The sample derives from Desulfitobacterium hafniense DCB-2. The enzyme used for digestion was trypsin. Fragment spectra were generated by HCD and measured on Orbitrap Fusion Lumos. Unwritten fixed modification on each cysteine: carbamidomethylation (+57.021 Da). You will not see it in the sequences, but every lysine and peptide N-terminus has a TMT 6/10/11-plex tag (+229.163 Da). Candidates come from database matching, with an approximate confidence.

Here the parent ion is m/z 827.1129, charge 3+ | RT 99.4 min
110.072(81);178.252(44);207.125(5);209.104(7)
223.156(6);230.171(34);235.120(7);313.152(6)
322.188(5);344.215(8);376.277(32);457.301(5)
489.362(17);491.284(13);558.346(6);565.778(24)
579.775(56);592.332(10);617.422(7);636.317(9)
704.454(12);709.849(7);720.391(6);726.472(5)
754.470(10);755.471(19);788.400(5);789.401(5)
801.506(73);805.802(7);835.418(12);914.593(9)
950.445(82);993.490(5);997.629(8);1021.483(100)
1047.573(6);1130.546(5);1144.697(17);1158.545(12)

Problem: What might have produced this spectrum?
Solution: NFTQDDAHIFM[Oxidation]LPSQIK
Confidence: high, 99%

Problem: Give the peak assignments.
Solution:
376.277	y1 +K
489.362	y2 +I
617.422	y3 +Q
704.454	y4 +S
801.506	y5 +P
914.593	y6 +L
344.215	b1 +N
491.284	b2 +F
592.332	b3 +T
720.391	b4 +Q
835.418	b5 +D
950.445	b6 +D
1021.483	b7 +A
1158.545	b8 +H
579.775	b8(2+)
636.317	b9(2+) +I
709.849	b10(2+) +F
997.629	y7-CH4SO
1144.697	y8-CH4SO
993.490	a7
1130.546	a8
209.104	internal AH
313.152	internal PSQ
322.188	internal AHI
110.072	imm H
230.171	tag ion

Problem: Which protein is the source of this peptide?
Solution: Threonine--tRNA ligase (thrS, B8FZH0), residues 378 to 394.